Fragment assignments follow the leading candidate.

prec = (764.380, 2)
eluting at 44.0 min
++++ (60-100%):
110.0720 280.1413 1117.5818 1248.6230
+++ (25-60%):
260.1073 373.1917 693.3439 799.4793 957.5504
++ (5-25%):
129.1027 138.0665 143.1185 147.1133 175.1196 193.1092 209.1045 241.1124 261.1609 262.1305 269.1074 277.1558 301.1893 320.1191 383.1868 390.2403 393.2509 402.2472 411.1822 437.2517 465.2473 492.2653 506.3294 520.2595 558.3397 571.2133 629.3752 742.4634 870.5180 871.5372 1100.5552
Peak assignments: y1 +R at 175.1196 | y3 +IN at 402.2472 | y5 +GV at 558.3397 | y6 +A at 629.3752 | y7 +L at 742.4634 | y8 +G at 799.4793 | y9 +A at 870.5180 | y10 +S at 957.5504 | y11 +C(+57.02) at 1117.5818 | y12 +M at 1248.6230 | y13^2 +H at 693.3439 | b3 +AAH at 280.1413 | b4 +M at 411.1822 | b5 +C(+57.02) at 571.2133 | y11-NH3 at 1100.5552 | b3-H2O at 262.1305 | a4 at 383.1868 | int AH at 209.1045 | int HM-CO at 241.1124 | int HM at 269.1074 | imm(H) at 110.0720
Rank 1: AAHMC(+57.02)SAGLAGVINR, very high
Formula: C62H106N22O19S2 | Backbone bonds with an ion: 11 of 14

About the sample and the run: Derived from Homo sapiens. Proteins were subjected to digestion with trypsin. The method of fragmentation was HCD.